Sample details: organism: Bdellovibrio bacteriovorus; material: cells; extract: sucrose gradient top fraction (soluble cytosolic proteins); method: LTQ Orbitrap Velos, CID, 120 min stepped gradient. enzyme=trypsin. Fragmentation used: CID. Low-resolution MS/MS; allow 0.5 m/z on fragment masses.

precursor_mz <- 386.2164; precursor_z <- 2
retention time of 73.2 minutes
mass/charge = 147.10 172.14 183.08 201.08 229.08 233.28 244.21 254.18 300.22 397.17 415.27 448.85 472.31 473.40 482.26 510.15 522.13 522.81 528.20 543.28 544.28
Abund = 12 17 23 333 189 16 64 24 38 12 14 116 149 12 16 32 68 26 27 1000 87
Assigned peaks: [(147.10, "y(1)+"), (201.08, "a(2)+"), (229.08, "b(2)+"), (244.21, "y(2)+"), (300.22, "b(3)+"), (397.17, "b(4)-H2O+"), (472.31, "y(4)+"), (473.40, "y(4)+ 13C"), (510.15, "b(5)-H2O+"), (528.20, "b(5)+"), (543.28, "y(5)+"), (544.28, "y(5)+ 13C")]
Call: DLADIPK
P(correct): 50%
Next best: DIADIPK (50%)